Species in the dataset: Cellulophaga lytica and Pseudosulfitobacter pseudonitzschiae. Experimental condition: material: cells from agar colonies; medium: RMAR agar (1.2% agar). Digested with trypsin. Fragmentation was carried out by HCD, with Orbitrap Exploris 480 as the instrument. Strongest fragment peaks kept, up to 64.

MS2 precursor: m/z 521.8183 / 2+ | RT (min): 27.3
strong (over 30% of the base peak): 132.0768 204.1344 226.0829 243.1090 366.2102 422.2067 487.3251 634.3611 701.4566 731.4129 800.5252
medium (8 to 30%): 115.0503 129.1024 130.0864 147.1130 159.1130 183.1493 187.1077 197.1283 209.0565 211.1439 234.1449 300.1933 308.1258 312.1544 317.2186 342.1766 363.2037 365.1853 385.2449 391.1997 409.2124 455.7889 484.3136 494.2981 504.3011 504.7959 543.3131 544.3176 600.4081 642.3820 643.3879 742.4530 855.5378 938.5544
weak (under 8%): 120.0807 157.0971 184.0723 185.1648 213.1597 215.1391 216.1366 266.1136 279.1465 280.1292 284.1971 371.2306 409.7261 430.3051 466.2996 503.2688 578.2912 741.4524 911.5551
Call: NQVTIGLIGK
Match probability: 0.99
Molecular formula: C46H83N13O14; Precursor error: +3.6 ppm; Cleavages seen: 8 of 9; From protein: CTP synthase (pyrG, F0RH17); Location: 292-301; Precursor neutral mass: 1041.622 Da; Order taken from the database: N1-Q2
Interpreted peaks:
147.1130  y1 +K
204.1344  y2 +G
317.2186  y3 +I
430.3051  y4 +L
487.3251  y5 +G
600.4081  y6 +I
701.4566  y7 +T
800.5252  y8 +V
243.1090  b2 +NQ
342.1766  b3 +V
129.1024  y1-18
130.0864  y1-17
187.1077  y2-17
300.1933  y3-17
911.5551  y9-17
455.7889  y9-18^2
226.0829  b2-17
197.1283  internal TI-18
215.1391  internal TI
284.1971  internal IGL
371.2306  internal VTIG
385.2449  internal TIGL